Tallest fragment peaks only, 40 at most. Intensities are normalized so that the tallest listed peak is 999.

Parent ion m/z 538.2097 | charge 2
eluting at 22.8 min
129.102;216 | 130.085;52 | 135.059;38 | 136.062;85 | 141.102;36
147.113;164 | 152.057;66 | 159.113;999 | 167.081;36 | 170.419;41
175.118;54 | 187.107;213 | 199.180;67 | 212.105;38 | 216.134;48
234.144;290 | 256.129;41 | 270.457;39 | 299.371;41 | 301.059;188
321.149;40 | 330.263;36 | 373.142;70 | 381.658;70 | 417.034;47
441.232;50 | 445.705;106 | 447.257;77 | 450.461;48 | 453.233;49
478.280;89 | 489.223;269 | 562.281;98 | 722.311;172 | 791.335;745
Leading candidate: SVS(ph)C(cam)DNVSK - confident
Modified residues: phosphorylation on S3 and carbamidomethylation on C4
Matched intensity: 74%
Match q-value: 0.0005
Protein match: Integrator complex subunit 12 (INTS12, Q96CB8)
Order not fixed by the main ion series: S1-V2, N6-V7
Ion assignments: y1-H2O = 129.10; y1-NH3 = 130.09; y1 = 147.11; a2 = 159.11; b2 = 187.11; y2-H2O = 216.13; y2 = 234.14; b3-H3PO4 = 256.13; y8-H3PO4++ = 445.71; y4 = 447.26; p-H3PO4++ = 489.22; y5 = 562.28; y6 = 722.31; y7-H3PO4 = 791.34

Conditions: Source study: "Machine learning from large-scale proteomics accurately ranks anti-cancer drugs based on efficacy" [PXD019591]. This one is from Homo sapiens. Experimental condition: material: cancer cell line. Enzyme: trypsin. MS instrument: Q Exactive Plus.